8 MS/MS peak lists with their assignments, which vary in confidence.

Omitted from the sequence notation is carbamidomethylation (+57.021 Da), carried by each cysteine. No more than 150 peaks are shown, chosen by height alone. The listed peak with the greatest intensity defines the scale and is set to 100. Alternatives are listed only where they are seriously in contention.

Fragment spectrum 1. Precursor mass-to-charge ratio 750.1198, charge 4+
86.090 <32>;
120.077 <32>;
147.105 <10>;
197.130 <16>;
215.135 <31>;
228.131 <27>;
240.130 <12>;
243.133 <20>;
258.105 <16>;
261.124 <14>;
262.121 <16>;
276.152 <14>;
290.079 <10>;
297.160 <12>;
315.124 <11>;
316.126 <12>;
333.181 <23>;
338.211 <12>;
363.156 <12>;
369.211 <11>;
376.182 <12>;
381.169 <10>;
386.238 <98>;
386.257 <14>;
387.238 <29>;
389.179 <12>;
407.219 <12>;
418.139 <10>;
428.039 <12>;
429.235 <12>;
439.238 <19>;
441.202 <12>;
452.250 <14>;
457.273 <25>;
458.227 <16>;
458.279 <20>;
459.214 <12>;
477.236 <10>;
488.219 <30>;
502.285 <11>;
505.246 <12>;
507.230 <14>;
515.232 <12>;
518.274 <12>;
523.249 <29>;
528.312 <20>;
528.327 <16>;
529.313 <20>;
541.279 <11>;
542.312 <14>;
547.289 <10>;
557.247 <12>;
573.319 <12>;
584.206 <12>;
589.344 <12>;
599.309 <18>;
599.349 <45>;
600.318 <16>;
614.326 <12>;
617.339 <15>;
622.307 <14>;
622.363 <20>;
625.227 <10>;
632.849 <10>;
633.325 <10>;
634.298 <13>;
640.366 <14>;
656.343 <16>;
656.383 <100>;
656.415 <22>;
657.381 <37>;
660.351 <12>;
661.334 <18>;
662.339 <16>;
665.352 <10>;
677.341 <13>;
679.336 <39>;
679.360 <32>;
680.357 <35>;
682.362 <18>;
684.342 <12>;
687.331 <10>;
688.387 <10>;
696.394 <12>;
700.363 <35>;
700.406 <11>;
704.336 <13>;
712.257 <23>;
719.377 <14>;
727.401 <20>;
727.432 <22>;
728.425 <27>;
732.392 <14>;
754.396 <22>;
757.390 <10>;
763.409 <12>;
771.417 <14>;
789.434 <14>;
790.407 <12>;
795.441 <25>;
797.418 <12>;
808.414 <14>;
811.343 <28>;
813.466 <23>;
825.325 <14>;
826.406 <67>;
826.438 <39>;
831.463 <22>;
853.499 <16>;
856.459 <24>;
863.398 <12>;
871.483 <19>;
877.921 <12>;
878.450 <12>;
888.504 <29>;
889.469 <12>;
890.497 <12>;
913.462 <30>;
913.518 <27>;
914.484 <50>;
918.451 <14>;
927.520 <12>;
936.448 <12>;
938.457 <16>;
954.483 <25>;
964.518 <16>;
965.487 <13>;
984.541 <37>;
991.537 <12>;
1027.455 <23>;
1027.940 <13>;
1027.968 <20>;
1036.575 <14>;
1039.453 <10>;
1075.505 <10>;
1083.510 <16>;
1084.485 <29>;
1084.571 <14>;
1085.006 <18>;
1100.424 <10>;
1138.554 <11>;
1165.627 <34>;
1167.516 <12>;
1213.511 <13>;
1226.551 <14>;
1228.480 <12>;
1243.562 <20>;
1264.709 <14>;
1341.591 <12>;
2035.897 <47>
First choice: ELLNFTLLSDEDHQVCEQFGVW[Trp->Kynurenin]GEK, good, 90%
Modified residues: oxidation to kynurenine on W22
Intensity explained: 18%
Taxon: Escherichia coli
Interpreted peaks:
215.135,a2
243.133,b2
276.152,y2
333.181,y3
338.211,b3-H2O
452.250,b4-H2O
505.246,y4-H2O
523.249,y4
599.309,b5-H2O
617.339,b5
622.307,y5
661.334,y6-H2O
679.336,y6
700.363,b6-H2O
808.414,y7-H2O
813.466,b7-H2O
826.406,y7
831.463,b7
877.921,b15²⁺
927.520,b8-NH3
936.448,y8-H2O
954.483,y8
1083.510,y9
1243.562,y10

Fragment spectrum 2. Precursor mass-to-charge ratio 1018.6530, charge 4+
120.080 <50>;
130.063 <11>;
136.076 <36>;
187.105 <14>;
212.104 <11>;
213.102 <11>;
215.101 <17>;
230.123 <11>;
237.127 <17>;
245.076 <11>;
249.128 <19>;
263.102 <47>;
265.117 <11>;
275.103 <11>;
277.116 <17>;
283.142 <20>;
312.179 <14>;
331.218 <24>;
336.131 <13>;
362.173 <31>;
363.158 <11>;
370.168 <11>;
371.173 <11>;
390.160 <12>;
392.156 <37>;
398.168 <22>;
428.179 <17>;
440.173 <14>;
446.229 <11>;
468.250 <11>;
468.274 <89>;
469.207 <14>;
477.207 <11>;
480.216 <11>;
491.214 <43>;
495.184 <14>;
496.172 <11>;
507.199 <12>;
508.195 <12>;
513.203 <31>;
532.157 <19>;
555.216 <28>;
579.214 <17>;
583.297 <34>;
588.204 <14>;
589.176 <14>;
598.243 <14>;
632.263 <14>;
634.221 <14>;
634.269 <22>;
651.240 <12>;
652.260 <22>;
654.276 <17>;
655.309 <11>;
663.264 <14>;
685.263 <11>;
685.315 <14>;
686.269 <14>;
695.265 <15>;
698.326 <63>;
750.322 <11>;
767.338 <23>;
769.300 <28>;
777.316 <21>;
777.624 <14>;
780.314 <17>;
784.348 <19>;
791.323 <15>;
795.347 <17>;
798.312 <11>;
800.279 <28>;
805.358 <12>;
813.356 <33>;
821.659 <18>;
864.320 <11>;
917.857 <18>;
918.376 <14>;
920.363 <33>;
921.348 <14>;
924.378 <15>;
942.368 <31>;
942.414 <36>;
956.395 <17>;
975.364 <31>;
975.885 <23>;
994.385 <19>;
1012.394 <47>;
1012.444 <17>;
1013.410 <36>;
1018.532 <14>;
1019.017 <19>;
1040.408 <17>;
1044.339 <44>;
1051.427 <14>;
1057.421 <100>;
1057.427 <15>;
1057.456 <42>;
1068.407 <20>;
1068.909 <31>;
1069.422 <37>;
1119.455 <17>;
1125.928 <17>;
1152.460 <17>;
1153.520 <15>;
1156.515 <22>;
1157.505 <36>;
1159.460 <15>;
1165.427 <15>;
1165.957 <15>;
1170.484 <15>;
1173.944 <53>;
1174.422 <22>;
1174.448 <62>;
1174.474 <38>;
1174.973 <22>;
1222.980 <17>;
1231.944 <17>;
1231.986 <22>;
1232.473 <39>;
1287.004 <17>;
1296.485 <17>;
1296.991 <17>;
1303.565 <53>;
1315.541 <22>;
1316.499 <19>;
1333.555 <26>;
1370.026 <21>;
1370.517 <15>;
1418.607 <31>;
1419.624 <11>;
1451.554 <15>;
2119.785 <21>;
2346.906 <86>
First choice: FDVEYDGWGTYFEDPN[Deamidated]GEDGDDEDFVDEDDDGVRH, fair, 75% or FDVEYDGWGTYFEDPNGEDGDDEDFVDEDDDGVRH via the M+1 peak, speculative, 5%
The 1 Da shift has two readings: isotope or deamidation.
Interpreted peaks, assuming the first:
120.080,imm. F
136.076,imm. Y
237.127,internal TY-CO
245.076,internal ED
263.102,b2
265.117,internal TY
283.142,y5-H2O²⁺
312.179,y2
362.173,b3
398.168,y7-H2O²⁺
468.274,y4
469.207,internal GTYF
491.214,b4
555.216,internal YFED
583.297,y5
654.276,b5
698.326,y6
769.300,b6
795.347,y7-H2O
813.356,y7
821.659,y22³⁺
917.857,y16²⁺
924.378,y8-H2O
942.414,y8
975.364,y17²⁺
994.385,b8-H2O
1012.394,b8
1040.408,y9-NH3
1051.427,b9-H2O
1057.421,y9
1068.407,y19²⁺
1068.909,y19²⁺ 13C
1125.928,y20²⁺
1152.460,b10-H2O
1156.515,y10
1165.427,y21-H2O²⁺
1170.484,b10
1174.422,y21²⁺
1231.944,y22²⁺
1296.485,y23²⁺
1296.991,y23²⁺ 13C
1303.565,y11
1315.541,b11-H2O
1333.555,b11
1370.026,y24²⁺
1370.517,y24²⁺ 13C
1418.607,y12
1451.554,y25²⁺

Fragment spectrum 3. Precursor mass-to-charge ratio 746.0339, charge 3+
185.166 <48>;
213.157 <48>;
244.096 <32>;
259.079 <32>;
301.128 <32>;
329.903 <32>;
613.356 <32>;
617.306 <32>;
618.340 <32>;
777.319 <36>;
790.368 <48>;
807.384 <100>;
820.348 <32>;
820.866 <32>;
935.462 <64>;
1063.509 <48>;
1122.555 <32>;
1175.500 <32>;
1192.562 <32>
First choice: VLIASIM[Oxidation]GENEQQW[Trp->Kynurenin]EELAR, speculative, 35%
Interpreted peaks:
185.166,a2
213.157,b2
790.368,y6-NH3
807.384,y6
820.348,y13²⁺
935.462,y7
1063.509,y8
1192.562,y9

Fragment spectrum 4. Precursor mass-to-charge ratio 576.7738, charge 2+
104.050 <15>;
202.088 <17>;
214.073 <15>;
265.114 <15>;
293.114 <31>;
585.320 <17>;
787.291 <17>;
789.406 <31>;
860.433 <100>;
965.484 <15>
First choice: YEADLVDEAK, tentative, 60%
Interpreted peaks:
265.114,a2
293.114,b2
789.406,y7
860.433,y8

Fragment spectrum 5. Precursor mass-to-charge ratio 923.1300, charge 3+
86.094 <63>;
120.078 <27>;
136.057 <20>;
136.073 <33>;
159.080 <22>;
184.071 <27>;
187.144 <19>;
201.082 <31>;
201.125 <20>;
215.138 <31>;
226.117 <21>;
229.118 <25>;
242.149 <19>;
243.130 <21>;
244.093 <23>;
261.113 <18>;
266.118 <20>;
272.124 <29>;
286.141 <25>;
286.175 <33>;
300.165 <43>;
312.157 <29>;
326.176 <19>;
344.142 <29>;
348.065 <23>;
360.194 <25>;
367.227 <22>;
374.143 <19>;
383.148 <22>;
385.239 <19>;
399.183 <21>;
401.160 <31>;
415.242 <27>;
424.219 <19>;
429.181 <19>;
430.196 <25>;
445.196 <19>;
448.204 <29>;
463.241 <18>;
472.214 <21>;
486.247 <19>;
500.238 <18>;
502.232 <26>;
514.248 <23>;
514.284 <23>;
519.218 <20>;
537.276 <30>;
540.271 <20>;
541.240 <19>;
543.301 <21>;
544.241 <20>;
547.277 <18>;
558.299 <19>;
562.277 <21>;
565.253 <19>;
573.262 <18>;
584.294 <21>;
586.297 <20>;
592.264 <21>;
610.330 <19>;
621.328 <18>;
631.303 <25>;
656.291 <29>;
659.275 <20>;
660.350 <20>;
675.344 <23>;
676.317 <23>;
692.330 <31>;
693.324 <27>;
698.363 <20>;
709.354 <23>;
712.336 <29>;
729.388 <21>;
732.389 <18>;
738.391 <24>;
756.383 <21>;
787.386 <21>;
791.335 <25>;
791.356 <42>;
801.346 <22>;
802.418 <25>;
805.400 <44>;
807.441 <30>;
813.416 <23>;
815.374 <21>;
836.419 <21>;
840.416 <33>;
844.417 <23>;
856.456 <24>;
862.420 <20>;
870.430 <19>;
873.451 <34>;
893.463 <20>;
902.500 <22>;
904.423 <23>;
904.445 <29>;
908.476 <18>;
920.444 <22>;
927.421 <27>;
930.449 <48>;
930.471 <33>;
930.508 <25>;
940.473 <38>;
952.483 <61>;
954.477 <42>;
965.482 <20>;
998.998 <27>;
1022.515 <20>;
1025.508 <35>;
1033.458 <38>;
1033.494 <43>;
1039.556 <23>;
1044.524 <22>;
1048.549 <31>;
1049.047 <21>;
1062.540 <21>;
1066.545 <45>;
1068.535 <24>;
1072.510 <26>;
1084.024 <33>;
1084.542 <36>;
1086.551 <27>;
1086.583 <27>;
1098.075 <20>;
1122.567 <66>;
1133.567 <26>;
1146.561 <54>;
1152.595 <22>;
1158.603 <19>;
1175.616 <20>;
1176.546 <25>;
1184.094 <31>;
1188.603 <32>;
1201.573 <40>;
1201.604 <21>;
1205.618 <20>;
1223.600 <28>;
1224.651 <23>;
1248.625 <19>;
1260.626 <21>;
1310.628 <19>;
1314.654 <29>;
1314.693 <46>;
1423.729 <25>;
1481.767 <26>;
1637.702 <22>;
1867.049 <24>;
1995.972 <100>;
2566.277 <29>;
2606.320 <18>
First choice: none found

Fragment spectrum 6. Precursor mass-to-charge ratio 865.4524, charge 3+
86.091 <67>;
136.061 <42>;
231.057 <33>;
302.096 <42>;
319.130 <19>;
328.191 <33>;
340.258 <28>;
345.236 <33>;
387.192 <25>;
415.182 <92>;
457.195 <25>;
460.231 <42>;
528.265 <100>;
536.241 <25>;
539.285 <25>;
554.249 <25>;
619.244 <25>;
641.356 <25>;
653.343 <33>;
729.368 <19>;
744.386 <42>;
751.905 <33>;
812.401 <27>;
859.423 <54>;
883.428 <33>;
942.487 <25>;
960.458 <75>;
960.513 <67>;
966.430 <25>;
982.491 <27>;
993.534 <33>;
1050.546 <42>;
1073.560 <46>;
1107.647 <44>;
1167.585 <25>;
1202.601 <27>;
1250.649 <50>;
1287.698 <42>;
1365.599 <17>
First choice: DDAIIILDPVNQDVITDGLNN[Deamidated]GIR, fair, 75% or DDAIIILDPVNQDVITDGLN[Deamidated]NGIR, speculative, 10%
Localization is not certain.
Taxon: Escherichia coli
Interpreted peaks, assuming the first:
231.057,b2
302.096,b3
328.191,y3-NH3
340.258,internal III
415.182,b4
528.265,b5
641.356,b6
744.386,y7
859.423,y8
960.458,y9
1073.560,y10

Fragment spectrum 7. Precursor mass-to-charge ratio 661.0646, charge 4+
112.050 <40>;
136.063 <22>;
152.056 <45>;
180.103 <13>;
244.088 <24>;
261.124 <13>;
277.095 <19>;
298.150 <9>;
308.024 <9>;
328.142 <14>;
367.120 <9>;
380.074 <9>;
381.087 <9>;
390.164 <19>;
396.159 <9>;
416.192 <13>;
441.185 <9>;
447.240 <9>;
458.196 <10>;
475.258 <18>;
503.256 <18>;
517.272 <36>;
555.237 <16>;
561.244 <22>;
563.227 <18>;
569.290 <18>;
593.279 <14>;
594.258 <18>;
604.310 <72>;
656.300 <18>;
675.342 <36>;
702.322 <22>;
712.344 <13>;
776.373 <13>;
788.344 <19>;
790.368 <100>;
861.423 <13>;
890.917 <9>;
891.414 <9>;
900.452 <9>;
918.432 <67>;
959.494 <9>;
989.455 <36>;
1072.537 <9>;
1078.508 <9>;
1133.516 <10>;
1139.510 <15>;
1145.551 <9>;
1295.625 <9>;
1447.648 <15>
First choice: LM[Oxidation]EIAQQQ[Deamidated]HAQQQTAGADASANNAK, speculative, 20% or LM[Oxidation]EIAQQ[Deamidated]QHAQQQTAGADASANNAK, speculative, 20% or LM[Oxidation]EIAQ[Deamidated]QQHAQQQTAGADASANNAK, speculative, 20% or LM[Oxidation]EIAQQQHAQ[Deamidated]QQTAGADASANNAK, speculative, 20%
Localization is not certain.
Taxon: Escherichia coli
Interpreted peaks, assuming the first:
261.124,b2
390.164,b3
475.258,a4
503.256,b4
517.272,y5
604.310,y6
675.342,y7
712.344,b12²⁺
776.373,b13²⁺
790.368,y8
861.423,y9
890.917,b16²⁺
891.414,b16²⁺ 13C
918.432,y10
989.455,y11
1078.508,b9-H2O
1295.625,b11

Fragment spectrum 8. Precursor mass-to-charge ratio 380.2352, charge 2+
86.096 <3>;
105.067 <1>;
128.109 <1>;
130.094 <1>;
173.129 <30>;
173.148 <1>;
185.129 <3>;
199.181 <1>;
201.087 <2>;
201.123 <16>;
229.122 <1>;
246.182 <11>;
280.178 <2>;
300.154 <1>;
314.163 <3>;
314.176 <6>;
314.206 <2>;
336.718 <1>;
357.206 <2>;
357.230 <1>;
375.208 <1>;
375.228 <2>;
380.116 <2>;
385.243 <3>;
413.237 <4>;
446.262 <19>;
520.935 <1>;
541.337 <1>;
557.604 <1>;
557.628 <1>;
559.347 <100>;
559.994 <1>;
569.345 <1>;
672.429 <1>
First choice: SIIAEVK, good, 95%
Modified residues: none
Intensity explained: 88%
Interpreted peaks:
86.096,imm. L/I
173.129,a2
185.129,internal IA
201.087,internal AE
201.123,b2
246.182,y2
280.178,y5²⁺
300.154,internal AEV
314.206,b3
336.718,y6²⁺
357.206,y3-H2O
375.228,y3
385.243,b4
446.262,y4
541.337,y5-H2O
559.347,y5
672.429,y6

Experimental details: Material from Escherichia coli was analysed. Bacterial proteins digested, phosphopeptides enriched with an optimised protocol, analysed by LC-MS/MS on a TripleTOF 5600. Cleaved with trypsin. The instrument was TripleTOF 5600.